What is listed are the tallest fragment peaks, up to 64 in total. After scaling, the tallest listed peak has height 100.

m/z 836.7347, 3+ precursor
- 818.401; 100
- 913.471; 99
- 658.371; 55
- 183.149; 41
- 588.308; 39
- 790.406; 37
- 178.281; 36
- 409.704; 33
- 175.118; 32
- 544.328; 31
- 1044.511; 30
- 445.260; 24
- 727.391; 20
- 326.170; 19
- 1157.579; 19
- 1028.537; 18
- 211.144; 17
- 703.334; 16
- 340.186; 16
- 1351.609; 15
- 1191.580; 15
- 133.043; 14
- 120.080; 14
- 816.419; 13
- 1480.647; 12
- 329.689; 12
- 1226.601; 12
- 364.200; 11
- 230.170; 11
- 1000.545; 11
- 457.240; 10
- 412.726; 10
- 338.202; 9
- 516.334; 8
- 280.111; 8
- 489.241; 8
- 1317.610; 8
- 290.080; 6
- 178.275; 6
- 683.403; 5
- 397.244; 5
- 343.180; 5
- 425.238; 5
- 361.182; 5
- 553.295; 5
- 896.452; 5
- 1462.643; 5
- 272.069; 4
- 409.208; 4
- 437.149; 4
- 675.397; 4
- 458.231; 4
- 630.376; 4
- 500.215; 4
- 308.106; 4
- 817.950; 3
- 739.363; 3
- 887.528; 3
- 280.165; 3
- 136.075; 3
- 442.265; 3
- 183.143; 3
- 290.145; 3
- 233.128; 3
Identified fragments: 175.118 y1, 290.145 y2, 361.182 y3, 489.241 y4, 588.308 y5, 703.334 y6, 816.419 y7, 913.471 y8, 457.240 y8++, 1044.511 y9, 1191.580 y10, 1351.609 y11, 1480.647 y12, 445.260 b2, 544.328 b3, 658.371 b4, 818.401 b5, 1028.537 b7, 1157.579 b8, 1317.610 b9, 896.452 y8-NH3, 1462.643 y12-H2O, 516.334 a3, 630.376 a4, 790.406 a5, 1000.545 a7, 183.149 internal-PI-CO, 211.144 internal-PI, 272.069 internal-EC(+57.02)-H2O, 280.111 internal-C(+57.02)F-CO, 290.080 internal-EC(+57.02), 308.106 internal-C(+57.02)F, 326.170 internal-PLD, 340.186 internal-PIE, 425.238 internal-PLDV, 437.149 internal-EC(+57.02)F, 500.215 internal-C(+57.02)PIE, 553.295 internal-PLDVQ, 120.080 imm F, 133.043 imm C(cam), 230.170 whole tag
Candidate sequences:
1) (+229.16)-TNVNC(+57.02)PIEC(+57.02)FMPLDVQADR: 0.99
Share of listed intensity explained: 80%
Precursor neutral mass: 2507.182 Da

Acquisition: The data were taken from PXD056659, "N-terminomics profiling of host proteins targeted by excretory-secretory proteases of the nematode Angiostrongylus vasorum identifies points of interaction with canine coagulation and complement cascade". The study covers Canis lupus familiaris and Angiostrongylus vasorum. Conditions of this sample: material: plasma (citrate); health: healthy; tmt channels: Angiostrongylus vasorum ESP-treated and PBS control, 5 dogs each; extract: post-polymer N-terminal peptides (TAILS). Protease: trypsin. For these measurements the instrument was Orbitrap Fusion Lumos and fragmentation was done by HCD.